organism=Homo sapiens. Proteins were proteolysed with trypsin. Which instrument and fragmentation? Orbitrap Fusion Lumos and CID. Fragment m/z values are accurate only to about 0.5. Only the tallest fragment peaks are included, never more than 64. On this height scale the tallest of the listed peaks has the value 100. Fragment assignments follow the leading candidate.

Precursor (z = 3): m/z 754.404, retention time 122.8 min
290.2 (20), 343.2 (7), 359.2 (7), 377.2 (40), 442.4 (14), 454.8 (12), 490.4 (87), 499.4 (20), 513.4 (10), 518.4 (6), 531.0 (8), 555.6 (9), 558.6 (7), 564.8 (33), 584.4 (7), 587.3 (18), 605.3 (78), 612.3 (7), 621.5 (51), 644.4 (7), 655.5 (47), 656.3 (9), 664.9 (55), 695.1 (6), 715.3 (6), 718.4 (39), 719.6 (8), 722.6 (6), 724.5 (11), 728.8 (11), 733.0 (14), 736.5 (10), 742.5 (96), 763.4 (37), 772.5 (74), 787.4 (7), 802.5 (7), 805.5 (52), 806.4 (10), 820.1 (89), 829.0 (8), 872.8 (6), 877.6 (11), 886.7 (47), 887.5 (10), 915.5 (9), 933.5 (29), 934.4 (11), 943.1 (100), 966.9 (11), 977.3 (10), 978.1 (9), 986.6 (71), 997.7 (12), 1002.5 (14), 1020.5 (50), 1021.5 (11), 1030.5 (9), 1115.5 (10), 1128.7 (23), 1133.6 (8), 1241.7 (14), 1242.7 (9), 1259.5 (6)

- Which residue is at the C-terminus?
  Arginine, symbol R.

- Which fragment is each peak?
  943.1  b17++
742.5  b6
820.1  b15-H2O++
490.4  y4
605.3  y5
772.5  b14++
986.6  b18++
664.9  b12++
805.5  y7
621.5  b11++
1020.5  y9
886.7  b16++
655.5  b5
377.2  y3
718.4  y6
763.4  b14-H2O++
564.8  b10++
933.5  y8
1128.7  b10
290.2  y2
499.4  b9++
587.3  y5-H2O
1002.5  y9-H2O
442.4  b2
1241.7  b11
997.7  b9
728.8  b13++
724.5  b6-H2O
934.4  y8 13C
877.6  b16-H2O++
1021.5  y9 13C
513.4  b3
806.4  y7 13C
1242.7  b11 13C
656.3  b5 13C
915.5  y8-H2O
719.6  y6 13C
1133.6  y10
829.0  b15++
787.4  y7-H2O
343.2  b1
359.2  y3-H2O
584.4  b4
612.3  b11-H2O++

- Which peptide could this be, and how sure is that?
  [+229.1629]-LVAAASPSAMLSQSLDLSDR
Chance of being right: 0.99
Other contenders: -

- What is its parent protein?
  Unconventional myosin-IXb (MYO9B, Q13459), residues 1318 to 1337.

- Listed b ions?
  b1, b2, b3, b4, b5, b6, b9, b10, b11, b12, b13, b14, b15, b16, b17 and b18.